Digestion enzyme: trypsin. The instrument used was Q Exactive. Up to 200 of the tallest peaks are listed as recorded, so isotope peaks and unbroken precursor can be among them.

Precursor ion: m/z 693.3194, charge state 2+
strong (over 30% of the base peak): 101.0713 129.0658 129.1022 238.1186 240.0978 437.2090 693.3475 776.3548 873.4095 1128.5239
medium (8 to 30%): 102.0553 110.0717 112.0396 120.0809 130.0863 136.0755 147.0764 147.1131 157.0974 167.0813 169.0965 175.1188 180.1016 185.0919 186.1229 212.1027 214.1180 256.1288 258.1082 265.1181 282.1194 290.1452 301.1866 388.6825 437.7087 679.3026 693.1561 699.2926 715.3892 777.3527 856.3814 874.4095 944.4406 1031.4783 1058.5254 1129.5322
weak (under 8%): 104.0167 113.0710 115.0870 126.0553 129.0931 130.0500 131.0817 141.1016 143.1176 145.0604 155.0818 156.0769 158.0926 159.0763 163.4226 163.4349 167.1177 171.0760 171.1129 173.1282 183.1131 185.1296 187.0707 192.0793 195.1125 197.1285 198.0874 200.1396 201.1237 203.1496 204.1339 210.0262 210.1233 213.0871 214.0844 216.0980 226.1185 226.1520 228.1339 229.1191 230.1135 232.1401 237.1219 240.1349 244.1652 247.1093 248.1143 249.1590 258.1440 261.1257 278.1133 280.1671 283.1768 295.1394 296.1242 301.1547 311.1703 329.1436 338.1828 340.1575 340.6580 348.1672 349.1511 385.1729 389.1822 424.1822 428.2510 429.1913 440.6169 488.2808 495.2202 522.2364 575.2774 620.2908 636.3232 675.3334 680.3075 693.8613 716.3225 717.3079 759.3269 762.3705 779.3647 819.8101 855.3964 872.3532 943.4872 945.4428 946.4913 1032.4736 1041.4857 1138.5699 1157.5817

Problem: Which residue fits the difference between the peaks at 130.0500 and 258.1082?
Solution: The interval measures 128.0582 and matches glutamine (Q), residue mass 128.0586.

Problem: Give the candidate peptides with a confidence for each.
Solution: (ac)-SQPSAPPPYEDR
Certainty: 99%
Next best: nothing close

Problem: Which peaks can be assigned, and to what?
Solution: y1 = 175.12, y2 = 290.15, y5 = 679.30, y6 = 776.35, y6^2 = 388.68, y7 = 873.41, y7^2 = 437.21, y8 = 944.44, y9 = 1031.48, y10 = 1128.52, b1 = 130.05, b2 = 258.11, y1-17 = 158.09, y6-17 = 759.33, y7-18 = 855.40, y7-17 = 856.38, y11-17^2 = 620.29, b2-18 = 240.10, b4-18 = 424.18, b5-18 = 495.22, a1 = 102.06, a2 = 230.11, internal SA-28 = 131.08, internal AP-28 = 141.10, internal PS-28 = 157.10, internal SA = 159.08, internal PS-18 = 167.08, internal PP-28 = 167.12, internal AP = 169.10, internal PS = 185.09, internal PP = 195.11, internal QP = 226.12, internal PSA-18 = 238.12, internal PSA = 256.13, internal PPPYED = 699.29, imm. Q = 101.07, imm. Y = 136.08, y6^2 iso1 = 389.18, y7^2 iso1 = 437.71, y5 iso1 = 680.31, y6 iso1 = 777.35, y7 iso1 = 874.41, y8 iso1 = 945.44, y9 iso1 = 1032.47, y10 iso1 = 1129.53

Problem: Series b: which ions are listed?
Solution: b1 and b2.

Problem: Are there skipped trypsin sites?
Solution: Zero missed sites.

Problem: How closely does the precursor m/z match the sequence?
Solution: The computed m/z is 693.3202; the error is therefore -1.2 ppm.

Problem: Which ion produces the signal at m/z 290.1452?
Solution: Ion y2 is the peak at m/z 290.1452: the last 2 residues (DR), charge 1+.